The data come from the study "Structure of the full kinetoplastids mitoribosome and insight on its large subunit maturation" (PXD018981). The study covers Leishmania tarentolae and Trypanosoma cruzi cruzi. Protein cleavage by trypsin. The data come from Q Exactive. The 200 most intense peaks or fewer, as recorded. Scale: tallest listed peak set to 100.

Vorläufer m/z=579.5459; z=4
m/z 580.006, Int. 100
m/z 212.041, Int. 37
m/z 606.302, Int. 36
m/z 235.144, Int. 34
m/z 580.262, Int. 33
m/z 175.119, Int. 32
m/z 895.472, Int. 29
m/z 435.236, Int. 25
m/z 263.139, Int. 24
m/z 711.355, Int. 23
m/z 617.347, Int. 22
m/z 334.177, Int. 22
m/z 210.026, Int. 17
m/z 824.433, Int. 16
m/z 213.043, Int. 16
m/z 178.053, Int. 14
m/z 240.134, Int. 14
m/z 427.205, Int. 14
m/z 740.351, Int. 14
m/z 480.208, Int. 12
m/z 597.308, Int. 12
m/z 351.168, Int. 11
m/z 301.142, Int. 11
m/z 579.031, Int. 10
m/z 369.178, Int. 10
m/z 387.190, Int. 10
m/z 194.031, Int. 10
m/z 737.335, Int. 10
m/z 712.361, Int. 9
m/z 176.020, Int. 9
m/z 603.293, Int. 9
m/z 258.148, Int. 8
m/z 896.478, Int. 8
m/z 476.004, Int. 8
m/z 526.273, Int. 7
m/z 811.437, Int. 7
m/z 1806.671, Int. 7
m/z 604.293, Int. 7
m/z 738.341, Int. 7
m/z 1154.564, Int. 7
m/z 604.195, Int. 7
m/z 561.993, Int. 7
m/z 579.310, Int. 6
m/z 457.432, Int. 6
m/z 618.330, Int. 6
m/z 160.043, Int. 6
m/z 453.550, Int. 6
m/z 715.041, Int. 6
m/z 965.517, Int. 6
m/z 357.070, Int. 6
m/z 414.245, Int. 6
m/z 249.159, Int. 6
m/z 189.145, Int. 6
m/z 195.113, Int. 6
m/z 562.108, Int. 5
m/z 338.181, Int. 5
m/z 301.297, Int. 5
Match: EKEVQPGVNRVVQDMGNPYR (prob. 90%)
Formula: C98H159N31O32S
Theoretical neutral mass: 2314.1488 Da
Precursor error: +2.5 ppm
Intensity explained: 23%
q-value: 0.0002
Protein's organism: Leishmania tarentolae
Ions assigned: y1 (175.12), b2-H2O (240.13), b2 (258.15), y2 (338.18), y6^2+ (369.18), b3 (387.19), y3 (435.24), y5 (606.30), b6 (711.36), b6 isotope (712.36), y6 (737.34), y6 isotope (738.34)